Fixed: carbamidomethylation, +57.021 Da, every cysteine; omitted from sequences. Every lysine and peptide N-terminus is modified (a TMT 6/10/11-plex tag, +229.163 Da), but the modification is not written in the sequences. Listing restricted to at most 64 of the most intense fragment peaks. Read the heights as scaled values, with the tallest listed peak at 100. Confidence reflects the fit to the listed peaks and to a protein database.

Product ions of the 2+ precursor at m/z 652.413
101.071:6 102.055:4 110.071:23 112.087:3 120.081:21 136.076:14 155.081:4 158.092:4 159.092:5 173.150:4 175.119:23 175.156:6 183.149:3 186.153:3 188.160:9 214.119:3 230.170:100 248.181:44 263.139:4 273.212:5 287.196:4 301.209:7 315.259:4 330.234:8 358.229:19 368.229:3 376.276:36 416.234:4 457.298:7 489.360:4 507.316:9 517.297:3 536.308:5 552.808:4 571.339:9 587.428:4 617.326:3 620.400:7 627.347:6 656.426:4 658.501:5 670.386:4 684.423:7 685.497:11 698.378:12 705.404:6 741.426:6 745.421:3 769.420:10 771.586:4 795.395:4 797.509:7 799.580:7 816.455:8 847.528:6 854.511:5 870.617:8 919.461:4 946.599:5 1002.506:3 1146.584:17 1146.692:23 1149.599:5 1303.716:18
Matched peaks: 376.276 -> y1, 507.316 -> y2, 620.400 -> y3, 847.528 -> y5, 946.599 -> y6, 358.229 -> b1, 457.298 -> b2, 571.339 -> b3, 684.423 -> b4, 797.509 -> b5, 330.234 -> a1, 656.426 -> a4, 101.071 -> imm. Q, 230.170 -> tag ion
Peptide matches:
1. QVNILMK	very high, 99%
Elemental formula: C53[13C]8H108N12[15N]2O14S | Calculated mass: 1302.8099 Da | Backbone bonds with an ion: 6 of 6 | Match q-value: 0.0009 | Protein's organism: Homo sapiens | Precursor neutral mass: 1302.811 Da | Order not fixed by the main ion series: none

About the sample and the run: Source species: Homo sapiens. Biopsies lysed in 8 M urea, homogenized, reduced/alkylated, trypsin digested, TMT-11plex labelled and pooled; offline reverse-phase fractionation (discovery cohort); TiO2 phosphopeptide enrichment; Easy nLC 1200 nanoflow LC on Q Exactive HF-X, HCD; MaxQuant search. Experimental condition: material: esophageal biopsy; multiplexed: Barrett's esophagus, paired adjacent normal and non-Barrett's control biopsies. Proteolytic enzyme: trypsin. The data come from Q Exactive HF-X. Multiply charged fragments may be listed at their singly charged m/z, since the data were charge-deconvoluted.